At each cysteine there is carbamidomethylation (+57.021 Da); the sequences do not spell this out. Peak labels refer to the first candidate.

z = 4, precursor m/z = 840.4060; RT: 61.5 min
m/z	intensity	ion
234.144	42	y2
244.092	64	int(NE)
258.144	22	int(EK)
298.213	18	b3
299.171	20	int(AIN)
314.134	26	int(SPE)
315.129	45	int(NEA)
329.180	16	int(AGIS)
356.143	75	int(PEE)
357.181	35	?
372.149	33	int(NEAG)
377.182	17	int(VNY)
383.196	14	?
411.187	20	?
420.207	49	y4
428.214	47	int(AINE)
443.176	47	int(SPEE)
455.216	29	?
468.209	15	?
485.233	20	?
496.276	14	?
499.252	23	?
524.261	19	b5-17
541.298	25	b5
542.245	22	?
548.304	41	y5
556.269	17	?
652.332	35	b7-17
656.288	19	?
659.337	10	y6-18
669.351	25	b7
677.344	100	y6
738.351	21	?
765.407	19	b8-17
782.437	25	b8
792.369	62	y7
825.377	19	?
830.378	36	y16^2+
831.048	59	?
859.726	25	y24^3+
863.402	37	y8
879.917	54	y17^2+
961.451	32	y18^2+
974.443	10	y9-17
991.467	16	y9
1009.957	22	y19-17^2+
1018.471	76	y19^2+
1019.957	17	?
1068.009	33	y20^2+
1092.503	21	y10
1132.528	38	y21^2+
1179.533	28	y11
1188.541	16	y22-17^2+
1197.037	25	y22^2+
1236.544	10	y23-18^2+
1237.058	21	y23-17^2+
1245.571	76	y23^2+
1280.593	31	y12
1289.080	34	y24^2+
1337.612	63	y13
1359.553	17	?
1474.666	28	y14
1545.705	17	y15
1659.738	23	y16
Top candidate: LAINEAGISPEEVNYVNAHGTSTQAN[Deamidated]EKGESK (firm)
Mods: deamidation on N26; Formula: C141H224N40O55; Mass error: -0.4 ppm; Source protein: 3-oxoacyl-[acyl-carrier-protein] synthase 2 (fabF, A0AAX1K2D4); Location: 285-316; Measured neutral mass: 3357.595 Da; Order not shown by the fragments: L1-I3, N4-E5, A6-G7, G29-E30, S31-K32

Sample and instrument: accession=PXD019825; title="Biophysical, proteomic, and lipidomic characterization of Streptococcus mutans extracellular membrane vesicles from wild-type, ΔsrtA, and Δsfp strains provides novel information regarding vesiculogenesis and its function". Sample species: Streptococcus mutans serotype C. The sample: material: cytoplasmic membrane; medium: Terleckyj defined medium; genotype: srtA deletion. Digest: trypsin. Acquisition instrument: Q Exactive HF.